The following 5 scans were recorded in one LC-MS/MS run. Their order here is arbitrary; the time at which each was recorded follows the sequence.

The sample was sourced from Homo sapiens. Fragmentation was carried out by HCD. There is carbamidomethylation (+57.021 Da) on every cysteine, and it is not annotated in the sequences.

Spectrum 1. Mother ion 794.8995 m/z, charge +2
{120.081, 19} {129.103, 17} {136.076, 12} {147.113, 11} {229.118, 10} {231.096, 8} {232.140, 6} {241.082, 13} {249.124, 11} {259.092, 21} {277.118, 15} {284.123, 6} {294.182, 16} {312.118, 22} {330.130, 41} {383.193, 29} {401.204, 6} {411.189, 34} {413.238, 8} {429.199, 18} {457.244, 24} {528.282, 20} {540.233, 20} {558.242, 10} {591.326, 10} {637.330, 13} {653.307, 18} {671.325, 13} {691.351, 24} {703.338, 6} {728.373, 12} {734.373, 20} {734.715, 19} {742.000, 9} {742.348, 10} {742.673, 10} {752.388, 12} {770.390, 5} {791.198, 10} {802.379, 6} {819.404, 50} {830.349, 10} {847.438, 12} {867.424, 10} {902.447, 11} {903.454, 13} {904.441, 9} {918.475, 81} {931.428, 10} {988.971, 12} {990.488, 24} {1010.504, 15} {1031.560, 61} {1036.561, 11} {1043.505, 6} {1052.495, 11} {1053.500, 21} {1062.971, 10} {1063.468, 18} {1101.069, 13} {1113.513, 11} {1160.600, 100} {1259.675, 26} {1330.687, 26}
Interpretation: EEAVELVQYAYFK
Confidence in the match: near certain, 99%
Competing matches: none in contention
Explained peaks: 1160.600 -> y9, 918.475 -> y7, 1031.560 -> y8, 819.404 -> y6, 330.130 -> b3, 411.189 -> b4-H2O, 1259.675 -> y10, 691.351 -> y5, 457.244 -> y3, 312.118 -> b3-H2O, 259.092 -> b2, 528.282 -> y4, 540.233 -> b5-H2O, 120.081 -> imm. F, 429.199 -> b4, 129.103 -> y1-H2O, 294.182 -> y2, 241.082 -> b2-H2O, 671.325 -> b6, 136.076 -> imm. Y, 752.388 -> b7-H2O, 147.113 -> y1, 558.242 -> b5, 229.118 -> int. VE, 413.238 -> int. AVEL, 231.096 -> a2, 401.204 -> a4, 802.379 -> y6-NH3, 1043.505 -> b9-H2O, 770.390 -> b7
Elution time: 52.0 minutes

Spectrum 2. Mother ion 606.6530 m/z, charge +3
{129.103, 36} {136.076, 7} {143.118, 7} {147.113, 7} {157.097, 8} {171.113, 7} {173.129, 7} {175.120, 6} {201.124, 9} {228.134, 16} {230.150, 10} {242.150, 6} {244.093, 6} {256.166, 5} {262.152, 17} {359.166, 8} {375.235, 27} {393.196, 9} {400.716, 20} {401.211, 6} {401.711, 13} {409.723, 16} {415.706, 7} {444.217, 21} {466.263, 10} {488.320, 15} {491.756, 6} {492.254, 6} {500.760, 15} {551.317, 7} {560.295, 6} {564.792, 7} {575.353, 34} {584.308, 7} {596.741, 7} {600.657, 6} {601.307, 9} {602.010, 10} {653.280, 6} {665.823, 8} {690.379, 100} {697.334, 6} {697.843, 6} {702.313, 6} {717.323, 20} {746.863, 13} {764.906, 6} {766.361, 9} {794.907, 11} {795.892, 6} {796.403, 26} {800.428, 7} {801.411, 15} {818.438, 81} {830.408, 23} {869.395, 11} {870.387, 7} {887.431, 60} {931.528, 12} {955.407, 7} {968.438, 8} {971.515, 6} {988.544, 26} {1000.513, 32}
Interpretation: KTPM[Oxidation]ENIGLQDSLLSR
Confidence in the match: near certain, 99%
Competing matches: none in contention
Explained peaks: 690.379 -> y6, 818.438 -> y7, 887.431 -> b8, 575.353 -> y5, 1000.513 -> b9, 375.235 -> y3, 988.544 -> y9, 830.408 -> b7, 444.217 -> b8++, 717.323 -> b6, 400.716 -> y7-H2O++, 262.152 -> y2, 228.134 -> int. NI, 409.723 -> y7++, 801.411 -> y7-NH3, 500.760 -> b9++, 488.320 -> y4, 931.528 -> y8, 794.907 -> y14++, 230.150 -> b2, 466.263 -> y8++, 201.124 -> int. SL, 359.166 -> b6++, 665.823 -> b12++, 415.706 -> b7++, 564.792 -> b10++, 143.118 -> int. IG-CO, 173.129 -> int. SL-CO, 800.428 -> y7-H2O, 551.317 -> y10++, 171.113 -> int. IG, 244.093 -> int. EN, 175.120 -> y1, 401.211 -> y7-NH3++, 242.150 -> int. LQ, 492.254 -> b9-H2O++ M+1, 971.515 -> y9-NH3, 491.756 -> b9-H2O++
Elution time: 42.1 minutes

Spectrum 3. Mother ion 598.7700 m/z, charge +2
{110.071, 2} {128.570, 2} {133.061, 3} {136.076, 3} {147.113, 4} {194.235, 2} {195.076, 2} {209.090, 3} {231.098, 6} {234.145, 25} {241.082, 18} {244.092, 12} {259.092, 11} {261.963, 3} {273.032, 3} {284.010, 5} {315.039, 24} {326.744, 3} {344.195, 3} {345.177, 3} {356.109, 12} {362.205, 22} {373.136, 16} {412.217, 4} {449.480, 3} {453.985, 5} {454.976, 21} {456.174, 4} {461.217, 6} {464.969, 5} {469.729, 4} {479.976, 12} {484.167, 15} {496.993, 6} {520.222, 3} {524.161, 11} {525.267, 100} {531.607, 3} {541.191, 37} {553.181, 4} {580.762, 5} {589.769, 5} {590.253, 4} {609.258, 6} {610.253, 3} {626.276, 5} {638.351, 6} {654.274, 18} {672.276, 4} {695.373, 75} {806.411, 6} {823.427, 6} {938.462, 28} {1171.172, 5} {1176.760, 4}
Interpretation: EEDQGIYQSK
Confidence in the match: very likely, 90%
Competing matches: none in contention
Explained peaks: 525.267 -> y4, 695.373 -> y6, 541.191 -> b5-H2O, 938.462 -> y8, 234.145 -> y2, 362.205 -> y3, 241.082 -> b2-H2O, 654.274 -> b6-H2O, 373.136 -> int. EDQ, 484.167 -> b4-H2O, 356.109 -> b3-H2O, 244.092 -> int. DQ, 259.092 -> b2, 231.098 -> a2, 823.427 -> y7, 638.351 -> y5, 806.411 -> y7-NH3, 461.217 -> y8-NH3++, 589.769 -> prec-H2O++, 469.729 -> y8++, 412.217 -> y7++, 147.113 -> y1, 590.253 -> prec-NH3++, 672.276 -> b6, 345.177 -> y3-NH3, 344.195 -> y3-H2O, 136.076 -> imm. Y
Elution time: 23.4 minutes

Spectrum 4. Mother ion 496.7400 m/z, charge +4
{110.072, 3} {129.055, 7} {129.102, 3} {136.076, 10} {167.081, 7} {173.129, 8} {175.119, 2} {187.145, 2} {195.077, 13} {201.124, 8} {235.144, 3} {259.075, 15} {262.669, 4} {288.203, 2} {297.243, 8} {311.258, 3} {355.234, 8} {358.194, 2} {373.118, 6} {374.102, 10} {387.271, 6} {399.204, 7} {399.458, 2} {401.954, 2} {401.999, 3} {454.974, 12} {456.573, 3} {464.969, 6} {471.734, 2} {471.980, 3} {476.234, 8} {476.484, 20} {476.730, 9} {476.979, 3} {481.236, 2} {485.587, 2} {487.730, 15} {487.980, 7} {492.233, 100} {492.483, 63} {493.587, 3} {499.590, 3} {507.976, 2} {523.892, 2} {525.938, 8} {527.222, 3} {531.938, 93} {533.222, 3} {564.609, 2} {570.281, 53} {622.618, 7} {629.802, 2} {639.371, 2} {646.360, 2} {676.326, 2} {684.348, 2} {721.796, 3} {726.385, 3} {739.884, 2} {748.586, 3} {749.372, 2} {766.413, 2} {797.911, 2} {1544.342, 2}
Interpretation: QM[Oxidation]DPEQDREISDHVLR
Confidence in the match: very likely, 90%
Competing matches: none in contention
Explained peaks: 492.233 -> prec-H2O++++, 531.938 -> y13+++, 492.483 -> prec-NH3++++, 570.281 -> y14+++, 259.075 -> b2-NH3, 374.102 -> b3-NH3, 173.129 -> int. IS-CO, 201.124 -> int. IS, 399.204 -> y13++++, 373.118 -> b3-H2O, 387.271 -> y3, 262.669 -> y4++, 456.573 -> y11+++, 721.796 -> b12-H2O++, 499.590 -> y12+++, 110.072 -> imm. H, 726.385 -> y6, 533.222 -> b13+++, 399.458 -> y13++++ M+1, 175.119 -> y1, 288.203 -> y2, 684.348 -> y11++
Elution time: 31.3 minutes

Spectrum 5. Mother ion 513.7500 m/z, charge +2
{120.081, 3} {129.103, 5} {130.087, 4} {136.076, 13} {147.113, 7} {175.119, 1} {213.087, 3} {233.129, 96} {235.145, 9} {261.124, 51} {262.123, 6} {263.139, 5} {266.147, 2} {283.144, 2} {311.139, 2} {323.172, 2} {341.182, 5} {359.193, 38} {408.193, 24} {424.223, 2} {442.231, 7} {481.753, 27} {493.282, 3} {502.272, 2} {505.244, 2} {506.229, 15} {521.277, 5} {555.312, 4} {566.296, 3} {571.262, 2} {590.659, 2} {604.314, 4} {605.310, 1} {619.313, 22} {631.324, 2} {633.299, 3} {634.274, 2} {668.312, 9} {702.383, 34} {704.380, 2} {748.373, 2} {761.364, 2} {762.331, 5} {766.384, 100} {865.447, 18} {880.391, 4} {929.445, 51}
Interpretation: PYFIM[Oxidation]PDK
Confidence in the match: near certain, 99%
Competing matches: none in contention
Explained peaks: 766.384 -> y6, 233.129 -> a2, 929.445 -> y7, 261.124 -> b2, 359.193 -> y3, 702.383 -> y6-CH4SO, 481.753 -> prec-CH4SO++, 408.193 -> b3, 619.313 -> y5, 865.447 -> y7-CH4SO, 506.229 -> y4, 136.076 -> imm. Y, 668.312 -> b5, 147.113 -> y1, 442.231 -> y4-CH4SO, 129.103 -> y1-H2O, 521.277 -> b4, 341.182 -> y3-H2O, 555.312 -> y5-CH4SO, 604.314 -> b5-CH4SO, 130.087 -> y1-NH3, 880.391 -> b7, 493.282 -> a4, 213.087 -> int. PD, 120.081 -> imm. F, 571.262 -> int. YFIM[Oxidation], 311.139 -> int. YF, 283.144 -> int. YF-CO, 748.373 -> y6-H2O, 424.223 -> int. YFI, 505.244 -> prec-NH3++
Elution time: 36.4 minutes